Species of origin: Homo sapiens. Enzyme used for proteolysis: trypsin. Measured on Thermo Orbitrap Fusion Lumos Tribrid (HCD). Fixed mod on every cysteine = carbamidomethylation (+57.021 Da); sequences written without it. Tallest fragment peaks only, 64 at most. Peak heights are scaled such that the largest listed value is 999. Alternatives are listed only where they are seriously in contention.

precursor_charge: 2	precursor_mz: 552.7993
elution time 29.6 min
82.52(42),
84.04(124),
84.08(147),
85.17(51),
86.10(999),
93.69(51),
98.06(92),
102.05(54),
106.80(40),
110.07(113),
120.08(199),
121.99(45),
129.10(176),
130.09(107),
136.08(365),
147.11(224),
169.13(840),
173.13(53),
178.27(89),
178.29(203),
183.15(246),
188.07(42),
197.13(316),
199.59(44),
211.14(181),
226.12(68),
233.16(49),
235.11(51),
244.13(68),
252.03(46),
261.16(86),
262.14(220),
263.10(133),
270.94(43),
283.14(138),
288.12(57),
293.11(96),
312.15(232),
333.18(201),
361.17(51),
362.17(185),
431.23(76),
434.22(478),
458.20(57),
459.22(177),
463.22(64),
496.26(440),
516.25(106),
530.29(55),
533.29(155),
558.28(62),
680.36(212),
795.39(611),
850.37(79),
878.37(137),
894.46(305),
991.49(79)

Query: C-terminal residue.
K, lysine.

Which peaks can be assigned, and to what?
147.11 → y(1)
262.14 → y(2)
333.18 → y(3)
434.22 → y(4)
533.29 → y(5)
680.36 → y(6)
795.39 → y(7)
894.46 → y(8)
496.26 → y(9)++
211.14 → b(2)
129.10 → y(1)-H2O
130.09 → y(1)-NH3
244.13 → y(2)-H2O
183.15 → a(2)
169.13 → internal PV-CO
197.13 → internal PV
235.11 → internal DF-CO
263.10 → internal DF
288.12 → internal TAD
312.15 → internal PVD
362.17 → internal VDF
459.22 → internal PVDF
463.22 → internal DFVT
84.08 → imm K-NH3
86.10 → imm L/I
120.08 → imm F

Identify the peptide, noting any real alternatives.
{"LPVDFVTADK": "99%"}

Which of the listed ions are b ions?
b2.